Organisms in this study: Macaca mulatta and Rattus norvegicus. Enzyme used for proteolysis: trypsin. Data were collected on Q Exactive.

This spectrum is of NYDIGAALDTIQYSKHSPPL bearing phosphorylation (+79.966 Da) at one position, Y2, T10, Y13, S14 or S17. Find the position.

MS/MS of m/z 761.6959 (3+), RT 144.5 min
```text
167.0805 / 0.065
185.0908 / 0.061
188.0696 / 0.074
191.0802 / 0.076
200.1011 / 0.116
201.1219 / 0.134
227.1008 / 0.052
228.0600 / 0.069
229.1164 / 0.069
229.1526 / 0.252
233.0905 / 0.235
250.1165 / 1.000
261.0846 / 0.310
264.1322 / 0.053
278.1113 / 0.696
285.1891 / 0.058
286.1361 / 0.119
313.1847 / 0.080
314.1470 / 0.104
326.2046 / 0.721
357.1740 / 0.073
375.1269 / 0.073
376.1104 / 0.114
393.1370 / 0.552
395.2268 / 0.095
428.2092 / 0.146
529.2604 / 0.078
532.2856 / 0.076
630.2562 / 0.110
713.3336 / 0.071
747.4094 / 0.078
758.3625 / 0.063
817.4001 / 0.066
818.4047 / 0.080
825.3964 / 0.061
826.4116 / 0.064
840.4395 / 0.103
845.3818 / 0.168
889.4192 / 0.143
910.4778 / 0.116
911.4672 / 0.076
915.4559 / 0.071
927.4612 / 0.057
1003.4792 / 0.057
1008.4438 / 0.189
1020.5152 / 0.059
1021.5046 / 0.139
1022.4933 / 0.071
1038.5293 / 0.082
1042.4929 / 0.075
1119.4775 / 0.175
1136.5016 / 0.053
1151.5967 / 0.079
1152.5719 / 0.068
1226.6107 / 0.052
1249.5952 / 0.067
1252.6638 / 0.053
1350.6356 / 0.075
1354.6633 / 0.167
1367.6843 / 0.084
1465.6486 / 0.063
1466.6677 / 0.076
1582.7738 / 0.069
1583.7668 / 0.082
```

The fragment evidence, y5 at 630.2562 and y6 at 758.3625, agrees with S17 but not with S14. Looking at y5 at 630.2562, y6 at 758.3625 and y7 at 845.3818, the match is with S17, not with Y13. There is a fit between y5 at 630.2562, y7 at 845.3818 and y8 at 1008.4438 and S17, and none between y5 at 630.2562, y7 at 845.3818 and y8 at 1008.4438 and T10. S17 is the site: NYDIGAALDTIQYSKHS[+79.9663]PPL.

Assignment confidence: 0.98
Peak labels: [(200.1011, "internal GAA"), (201.1219, "internal DI-CO"), (229.1164, "internal DI"), (229.1526, "y2"), (250.1165, "a2"), (261.0846, "b2-NH3"), (278.1113, "b2"), (286.1361, "internal DIG"), (313.1847, "internal IGAA"), (326.2046, "y3"), (357.1740, "internal DIGA"), (375.1269, "b3-H2O"), (376.1104, "b3-NH3"), (393.1370, "b3"), (395.2268, "y4-H3PO4"), (532.2856, "y5-H3PO4"), (630.2562, "y5"), (747.4094, "y7-H3PO4"), (758.3625, "y6"), (818.4047, "b8"), (825.3964, "y14++"), (840.4395, "y16-H3PO4++"), (845.3818, "y7"), (889.4192, "y16++"), (910.4778, "y8-H3PO4"), (1003.4792, "y18++"), (1008.4438, "y8"), (1038.5293, "y9-H3PO4"), (1119.4775, "y9-NH3"), (1136.5016, "y9"), (1151.5967, "y10-H3PO4"), (1249.5952, "y10"), (1252.6638, "y11-H3PO4"), (1350.6356, "y11"), (1367.6843, "y12-H3PO4"), (1465.6486, "y12")]